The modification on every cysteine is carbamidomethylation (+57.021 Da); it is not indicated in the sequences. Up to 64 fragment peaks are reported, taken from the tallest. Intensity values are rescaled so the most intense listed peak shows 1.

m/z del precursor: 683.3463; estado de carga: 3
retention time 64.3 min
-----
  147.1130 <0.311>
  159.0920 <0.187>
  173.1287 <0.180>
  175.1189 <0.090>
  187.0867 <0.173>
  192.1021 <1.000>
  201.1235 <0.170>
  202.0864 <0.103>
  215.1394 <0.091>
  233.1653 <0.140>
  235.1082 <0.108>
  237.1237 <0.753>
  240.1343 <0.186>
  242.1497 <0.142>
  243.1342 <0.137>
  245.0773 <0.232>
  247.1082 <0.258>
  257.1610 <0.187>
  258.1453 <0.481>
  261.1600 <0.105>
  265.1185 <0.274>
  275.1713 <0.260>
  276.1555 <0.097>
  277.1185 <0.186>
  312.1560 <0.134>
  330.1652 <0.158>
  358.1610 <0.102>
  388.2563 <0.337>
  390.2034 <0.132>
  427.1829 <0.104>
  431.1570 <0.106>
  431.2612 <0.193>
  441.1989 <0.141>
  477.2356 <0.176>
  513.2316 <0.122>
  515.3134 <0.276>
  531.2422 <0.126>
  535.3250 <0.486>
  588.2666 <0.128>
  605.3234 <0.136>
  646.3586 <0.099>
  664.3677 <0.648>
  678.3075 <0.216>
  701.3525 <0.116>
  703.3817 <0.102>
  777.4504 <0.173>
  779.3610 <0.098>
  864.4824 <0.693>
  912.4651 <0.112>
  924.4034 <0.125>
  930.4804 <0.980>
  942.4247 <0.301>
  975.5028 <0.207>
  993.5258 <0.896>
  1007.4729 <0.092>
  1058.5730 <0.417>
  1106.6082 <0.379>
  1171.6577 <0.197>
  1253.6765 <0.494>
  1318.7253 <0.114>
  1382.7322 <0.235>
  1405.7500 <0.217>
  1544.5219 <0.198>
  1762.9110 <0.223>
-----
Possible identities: {"YTADSKEFIESIEFLQK": 0.99}
Modified residues: none
Elemental formula: C94H142N20O31
Error: +1.0 ppm
Explained intensity: 57%
Bond coverage: 12 of 16
Order not shown by the fragments: Y1-T2, A3-K6
Peak labels:
-----
  147.1130 <0.311> y1
  159.0920 <0.187> none
  173.1287 <0.180> internal-SI-CO
  175.1189 <0.090> none
  187.0867 <0.173> none
  192.1021 <1.000> none
  201.1235 <0.170> internal-SI
  202.0864 <0.103> none
  215.1394 <0.091> internal-IE-CO
  233.1653 <0.140> internal-FI-CO
  235.1082 <0.108> none
  237.1237 <0.753> a2
  240.1343 <0.186> none
  242.1497 <0.142> internal-LQ
  243.1342 <0.137> internal-IE
  245.0773 <0.232> none
  247.1082 <0.258> b2-H2O
  257.1610 <0.187> y2-H2O
  258.1453 <0.481> y2-NH3
  261.1600 <0.105> internal-FI
  265.1185 <0.274> b2
  275.1713 <0.260> y2
  276.1555 <0.097> none
  277.1185 <0.186> internal-EF
  312.1560 <0.134> internal-IES-H2O
  330.1652 <0.158> internal-IES
  358.1610 <0.102> none
  388.2563 <0.337> y3
  390.2034 <0.132> internal-EFI
  427.1829 <0.104> none
  431.1570 <0.106> none
  431.2612 <0.193> none
  441.1989 <0.141> none
  477.2356 <0.176> internal-FIES
  513.2316 <0.122> none
  515.3134 <0.276> none
  531.2422 <0.126> none
  535.3250 <0.486> y4
  588.2666 <0.128> none
  605.3234 <0.136> none
  646.3586 <0.099> y5-H2O
  664.3677 <0.648> y5
  678.3075 <0.216> none
  701.3525 <0.116> none
  703.3817 <0.102> none
  777.4504 <0.173> y6
  779.3610 <0.098> none
  864.4824 <0.693> y7
  912.4651 <0.112> none
  924.4034 <0.125> b8-H2O
  930.4804 <0.980> none
  942.4247 <0.301> b8
  975.5028 <0.207> none
  993.5258 <0.896> y8
  1007.4729 <0.092> none
  1058.5730 <0.417> none
  1106.6082 <0.379> y9
  1171.6577 <0.197> none
  1253.6765 <0.494> y10
  1318.7253 <0.114> none
  1382.7322 <0.235> y11
  1405.7500 <0.217> none
  1544.5219 <0.198> none
  1762.9110 <0.223> none
-----
Probably co-isolated: VWDEISFIKPVETEVEK (3+), giving y2 276.1555, y8 930.4804, y9 1058.5730, y10 1171.6577, y11 1318.7253, y12 1405.7500, y15 1762.9110

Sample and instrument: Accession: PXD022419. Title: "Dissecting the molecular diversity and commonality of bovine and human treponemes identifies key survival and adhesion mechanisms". Recorded for this sample: organism: Treponema phagedenis; material: cell pellet. Digestion was done with trypsin. The instrument used was Q Exactive.